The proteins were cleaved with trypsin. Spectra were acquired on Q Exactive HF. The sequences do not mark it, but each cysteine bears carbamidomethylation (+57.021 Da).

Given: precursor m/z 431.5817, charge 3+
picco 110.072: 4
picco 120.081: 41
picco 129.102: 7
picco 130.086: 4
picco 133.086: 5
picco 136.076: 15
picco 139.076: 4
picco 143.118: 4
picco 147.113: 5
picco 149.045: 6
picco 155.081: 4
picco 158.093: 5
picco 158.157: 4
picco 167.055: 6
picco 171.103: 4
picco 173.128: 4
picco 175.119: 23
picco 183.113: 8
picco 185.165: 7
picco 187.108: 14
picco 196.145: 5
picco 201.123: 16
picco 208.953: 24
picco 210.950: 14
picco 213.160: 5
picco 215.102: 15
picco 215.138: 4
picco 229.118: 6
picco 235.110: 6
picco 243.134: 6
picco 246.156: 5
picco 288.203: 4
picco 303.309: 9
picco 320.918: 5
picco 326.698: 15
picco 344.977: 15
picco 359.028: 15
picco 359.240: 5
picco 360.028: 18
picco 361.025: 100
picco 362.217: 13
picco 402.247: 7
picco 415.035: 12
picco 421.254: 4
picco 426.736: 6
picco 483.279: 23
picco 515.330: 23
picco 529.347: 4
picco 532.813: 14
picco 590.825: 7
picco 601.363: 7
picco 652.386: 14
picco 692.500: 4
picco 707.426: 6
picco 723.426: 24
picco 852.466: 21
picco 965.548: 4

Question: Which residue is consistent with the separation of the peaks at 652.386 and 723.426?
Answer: The residue matching the gap of 71.040 is alanine (A), residue mass 71.037.

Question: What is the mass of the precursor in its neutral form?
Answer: Taking the proton mass 1.00728 off the m/z and then multiplying by 3 gives 1291.723 Da.

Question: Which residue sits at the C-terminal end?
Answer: R (arginine).

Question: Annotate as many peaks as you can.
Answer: imm H = 110.072; y1-NH3 = 158.093; y1 = 175.119; a2 = 201.123; b2 = 229.118; y5 2+ = 326.698; y6 2+ = 362.217; y3 = 402.247; internal AHLV = 421.254; y7 2+ = 426.736; y8 2+ = 483.279; y4 = 515.330; y9 2+ = 532.813; y5 = 652.386; y6 = 723.426; y7 = 852.466; y8 = 965.548

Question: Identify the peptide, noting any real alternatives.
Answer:
- LDVLEAHLVQR	99%

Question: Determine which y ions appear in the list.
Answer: y1, y3, y4, y5, y6, y7, y8 and y9.